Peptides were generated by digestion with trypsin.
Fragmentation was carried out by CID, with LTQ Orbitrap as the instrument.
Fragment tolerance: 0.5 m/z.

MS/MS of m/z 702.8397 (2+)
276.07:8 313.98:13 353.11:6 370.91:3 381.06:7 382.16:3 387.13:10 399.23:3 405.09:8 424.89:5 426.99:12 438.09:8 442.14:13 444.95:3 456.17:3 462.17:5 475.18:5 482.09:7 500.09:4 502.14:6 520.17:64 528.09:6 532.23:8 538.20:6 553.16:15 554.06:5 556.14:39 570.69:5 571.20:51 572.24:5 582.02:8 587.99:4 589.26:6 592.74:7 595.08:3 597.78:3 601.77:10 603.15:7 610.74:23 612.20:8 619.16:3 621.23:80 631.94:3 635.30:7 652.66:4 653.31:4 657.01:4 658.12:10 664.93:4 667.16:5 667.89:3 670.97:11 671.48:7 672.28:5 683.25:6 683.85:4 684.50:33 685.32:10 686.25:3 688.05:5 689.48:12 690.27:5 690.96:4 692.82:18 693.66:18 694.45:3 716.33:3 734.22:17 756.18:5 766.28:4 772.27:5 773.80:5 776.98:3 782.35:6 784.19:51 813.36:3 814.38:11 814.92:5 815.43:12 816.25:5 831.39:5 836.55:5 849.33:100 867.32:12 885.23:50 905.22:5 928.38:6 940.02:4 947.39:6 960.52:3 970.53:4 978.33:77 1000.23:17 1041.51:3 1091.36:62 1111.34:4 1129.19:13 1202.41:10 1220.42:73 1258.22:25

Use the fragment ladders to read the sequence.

The neutral mass calculated from the precursor m/z 702.8397 and charge 2+ is 1403.665 Da.

y series, reading in from the C-terminus, initial value water plus a proton (19.018):
y2 276.07: +257.05 = perhaps A + W, or E + K/Q, or R + T (order unknown)
y3 405.09: +129.02 = E
y4 520.17: +115.08 = D
y5 621.23: +101.06 = T
y6 734.22: +112.99 = L/I
y7 849.33: +115.11 = D
y8 978.33: +129.00 = E
y9 1091.36: +113.03 = L/I
y10 1220.42: +129.06 = E
From: last y ion; to: whole peptide (MH+); difference: 184.25 = perhaps A + L/I, or P + S (order unknown)

b ladder (N-terminus first), start = proton (1.007):
b? 313.98: +312.97 = a gap of unknown composition
b? 426.99: +113.01 = L/I
b? 556.14: +129.15 = E
b? 670.97: +114.83 = D
b? 784.19: +113.22 = L/I
b? 885.23: +101.04 = T
b? 1000.23: +115.00 = D
b? 1129.19: +128.96 = E
b? 1258.22: +129.03 = E
Last b ion to MH+ minus water: 128.44 = K/Q

The steps fix {184.25}ELEDLTDEE(K/Q), where a mass stands for residues that they leave open. L stands for leucine or isoleucine, which have the same mass.

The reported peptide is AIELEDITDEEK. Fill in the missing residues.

184.25 = AI (calculated 184.121)
The peptide's calculated mass is 1403.667 Da.

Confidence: confident, 99%
Ion assignments:
849.33 y7
621.23 y5
978.33 y8
1220.42 y10
520.17 y4
1091.36 y9
784.19 b7
885.23 b8
556.14 b5
1258.22 b11
610.74 y10^2
693.66 parent-18^2
1000.23 b9
734.22 y6
313.98 b3
1129.19 b10
426.99 b4
867.32 b8-18
670.97 b6
601.77 y10-18^2
1202.41 y10-18
387.13 y3-18
405.09 y3
276.07 y2
603.15 y5-18
502.14 y4-18
538.20 b5-18
528.09 a5
1111.34 b10-18
653.31 b6-18
766.28 b7-18